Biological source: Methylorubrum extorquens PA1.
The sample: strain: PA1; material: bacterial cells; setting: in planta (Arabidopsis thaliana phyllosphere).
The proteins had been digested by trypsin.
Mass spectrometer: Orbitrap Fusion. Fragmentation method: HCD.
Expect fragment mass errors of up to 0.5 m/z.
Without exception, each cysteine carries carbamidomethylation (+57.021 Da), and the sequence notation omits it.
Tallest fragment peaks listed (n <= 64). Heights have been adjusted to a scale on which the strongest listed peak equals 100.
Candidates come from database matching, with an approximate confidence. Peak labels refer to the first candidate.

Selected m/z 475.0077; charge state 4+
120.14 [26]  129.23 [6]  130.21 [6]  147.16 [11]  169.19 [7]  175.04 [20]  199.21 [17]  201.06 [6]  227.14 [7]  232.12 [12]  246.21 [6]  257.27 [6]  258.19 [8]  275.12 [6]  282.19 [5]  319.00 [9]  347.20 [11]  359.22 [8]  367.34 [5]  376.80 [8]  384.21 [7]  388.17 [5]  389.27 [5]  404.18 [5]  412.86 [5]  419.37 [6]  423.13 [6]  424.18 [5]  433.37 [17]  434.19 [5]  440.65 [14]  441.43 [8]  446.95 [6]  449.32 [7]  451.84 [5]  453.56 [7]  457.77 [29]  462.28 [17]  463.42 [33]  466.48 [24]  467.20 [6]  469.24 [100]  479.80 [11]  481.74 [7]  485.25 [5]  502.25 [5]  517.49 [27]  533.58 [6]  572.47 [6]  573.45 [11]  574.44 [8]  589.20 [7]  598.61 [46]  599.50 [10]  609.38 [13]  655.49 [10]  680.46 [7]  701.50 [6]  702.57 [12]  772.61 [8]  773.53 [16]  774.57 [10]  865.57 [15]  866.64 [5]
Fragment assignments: 175.04 y1, 232.12 y2, 347.20 y3, 462.28 y4, 573.45 y11++, 865.57 b7, 517.49 b9++, 384.21 b3-NH3, 129.23 a1, 609.38 y5 or b11++, 120.14 Imm-F, 866.64 b7 iso1
Peptide matches:
1) RPFHTLIPALAAFDDGR (0.99)
PTMs: none | Formula: C87H133N25O23 | Precursor mass error: +0.6 ppm | Bond coverage: 7 of 16 | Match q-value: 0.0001 | Precursor neutral mass: 1896.002 Da | Residues whose order the peaks leave open: R1-L6, P8-A9, L10-F13